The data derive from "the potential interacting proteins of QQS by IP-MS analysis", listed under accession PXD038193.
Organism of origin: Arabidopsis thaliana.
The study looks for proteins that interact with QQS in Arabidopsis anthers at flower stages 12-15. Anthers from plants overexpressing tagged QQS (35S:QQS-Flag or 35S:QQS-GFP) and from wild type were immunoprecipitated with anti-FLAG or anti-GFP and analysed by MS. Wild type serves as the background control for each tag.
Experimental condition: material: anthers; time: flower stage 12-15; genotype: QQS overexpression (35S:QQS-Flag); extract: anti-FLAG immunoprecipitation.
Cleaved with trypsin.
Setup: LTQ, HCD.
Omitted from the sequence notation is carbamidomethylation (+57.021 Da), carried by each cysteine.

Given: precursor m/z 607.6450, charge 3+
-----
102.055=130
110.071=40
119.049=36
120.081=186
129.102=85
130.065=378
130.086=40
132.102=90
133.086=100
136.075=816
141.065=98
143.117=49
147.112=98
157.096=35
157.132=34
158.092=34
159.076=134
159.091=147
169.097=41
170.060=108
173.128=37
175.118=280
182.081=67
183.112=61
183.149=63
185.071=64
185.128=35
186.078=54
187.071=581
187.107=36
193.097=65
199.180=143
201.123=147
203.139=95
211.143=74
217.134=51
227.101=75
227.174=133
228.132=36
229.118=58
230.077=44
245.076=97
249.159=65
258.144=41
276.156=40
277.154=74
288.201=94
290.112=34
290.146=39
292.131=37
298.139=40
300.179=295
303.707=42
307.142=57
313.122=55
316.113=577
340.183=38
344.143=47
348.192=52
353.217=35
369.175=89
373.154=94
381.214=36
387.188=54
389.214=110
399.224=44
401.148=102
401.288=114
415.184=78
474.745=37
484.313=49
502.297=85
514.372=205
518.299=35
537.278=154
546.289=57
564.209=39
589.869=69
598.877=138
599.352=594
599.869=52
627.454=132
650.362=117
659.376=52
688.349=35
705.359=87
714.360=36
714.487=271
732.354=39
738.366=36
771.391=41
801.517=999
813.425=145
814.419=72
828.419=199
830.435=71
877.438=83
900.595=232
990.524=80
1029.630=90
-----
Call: FPSTLINGYGGDPLVDR
ID confidence: 99%
Modifications: none
Molecular formula: C82H125N21O26
Bond coverage: 10 of 16
Residues whose order the peaks leave open: F1-L5, N7-G8, G11-D12
Peak assignments: 175.118 is y1, 290.146 is y2, 389.214 is y3, 502.297 is y4, 599.352 is y5, 300.179 is y5++, 771.391 is y7, 828.419 is y8, 546.289 is b5, 659.376 is b6, 830.435 is b8, 158.092 is y1-NH3, 217.134 is a2, 518.299 is a5, 230.077 is GGD internal, 399.224 is PSTL internal, 120.081 is imm F, 136.075 is imm Y